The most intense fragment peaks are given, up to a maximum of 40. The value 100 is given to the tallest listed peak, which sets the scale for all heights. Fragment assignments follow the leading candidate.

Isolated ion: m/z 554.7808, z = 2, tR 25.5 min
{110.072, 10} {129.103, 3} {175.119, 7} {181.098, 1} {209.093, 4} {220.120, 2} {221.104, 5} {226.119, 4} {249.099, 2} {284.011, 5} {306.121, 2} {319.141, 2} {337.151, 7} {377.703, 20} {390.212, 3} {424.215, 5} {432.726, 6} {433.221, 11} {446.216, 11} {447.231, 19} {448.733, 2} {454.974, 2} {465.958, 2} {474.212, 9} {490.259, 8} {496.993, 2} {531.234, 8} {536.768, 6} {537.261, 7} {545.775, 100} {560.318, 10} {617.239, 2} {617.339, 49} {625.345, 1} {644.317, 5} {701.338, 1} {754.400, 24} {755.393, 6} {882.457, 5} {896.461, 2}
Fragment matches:
| m/z | ion |
|---|---|
| 175.119 | y1 |
| 390.212 | y3 |
| 447.231 | y4 |
| 560.318 | y5 |
| 617.339 | y6 |
| 754.400 | y7 |
| 377.703 | y7^2 |
| 882.457 | y8 |
| 490.259 | y9^2 |
| 432.726 | y8-H2O^2 |
| 433.221 | y8-NH3^2 |
| 209.093 | b2-H2O |
| 337.151 | b3-H2O |
| 474.212 | b4-H2O |
| 531.234 | b5-H2O |
| 644.317 | b6-H2O |
| 701.338 | b7-H2O |
| 545.775 | parent-H2O^2 |
| 226.119 | int(PQ) |
| 110.072 | H immonium |
Proposed peptides:
  EPQHGLGSQR (very strong)
Molecular formula: C45H73N17O16
Precursor mass error: +4.4 ppm
Explained intensity: 82%
Backbone bonds with an ion: 8 of 9
Source protein: Stromal interaction molecule 1 (STIM1, Q13586)
Measured neutral mass: 1107.547 Da

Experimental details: The sample was sourced from Homo sapiens. Method used for fragmentation: HCD.